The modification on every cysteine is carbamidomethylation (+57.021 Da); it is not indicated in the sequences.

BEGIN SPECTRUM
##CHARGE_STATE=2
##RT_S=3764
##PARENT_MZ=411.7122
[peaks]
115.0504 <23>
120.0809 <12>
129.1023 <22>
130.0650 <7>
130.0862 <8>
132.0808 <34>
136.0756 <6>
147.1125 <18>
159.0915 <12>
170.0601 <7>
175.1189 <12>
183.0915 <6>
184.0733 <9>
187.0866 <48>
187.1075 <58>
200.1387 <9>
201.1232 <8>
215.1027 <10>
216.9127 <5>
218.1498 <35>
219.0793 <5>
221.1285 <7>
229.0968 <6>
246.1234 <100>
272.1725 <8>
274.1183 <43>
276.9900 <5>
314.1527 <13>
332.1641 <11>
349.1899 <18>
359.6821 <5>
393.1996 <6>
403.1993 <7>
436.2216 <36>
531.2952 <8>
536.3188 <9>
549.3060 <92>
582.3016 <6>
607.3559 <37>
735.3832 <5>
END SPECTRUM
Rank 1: SWLSMAK
Conf.: very high
Mods: none
Elemental formula: C37H59N9O10S
Calculated mass: 821.4106 Da
Share of listed intensity explained: 57%
Cleavages seen: 6 of 6
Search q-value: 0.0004
Residues the ladder does not order: none
Assigned peaks:
| m/z | ion |
|---|---|
| 129.10 | y_1-H2O |
| 130.09 | y_1-NH3 |
| 147.11 | y_1 |
| 159.09 | immonium W |
| 200.14 | y_2-H2O |
| 201.12 | y_2-NH3 |
| 218.15 | y_2 |
| 219.08 | int SM |
| 246.12 | a_2 |
| 274.12 | b_2 |
| 332.16 | y_3-NH3 |
| 349.19 | y_3 |
| 359.68 | y_6-NH3(2+) |
| 403.20 | precursor-NH3(2+) |
| 436.22 | y_4 |
| 531.30 | y_5-H2O |
| 549.31 | y_5 |
| 735.38 | y_6 |

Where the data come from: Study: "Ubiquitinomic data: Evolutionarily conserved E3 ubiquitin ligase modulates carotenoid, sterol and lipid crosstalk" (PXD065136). The sample was sourced from Phaffia rhodozyma. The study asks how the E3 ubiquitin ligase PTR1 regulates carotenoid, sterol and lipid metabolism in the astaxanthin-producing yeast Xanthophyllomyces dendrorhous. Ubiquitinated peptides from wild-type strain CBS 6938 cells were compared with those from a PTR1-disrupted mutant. Sample conditions: strain: CBS 6938; material: cells; time: 12 h culture; extract: K-ε-GG ubiquitin remnant peptide enrichment. Peptides were produced with trypsin as the protease. These are HCD spectra acquired on Q Exactive HF-X.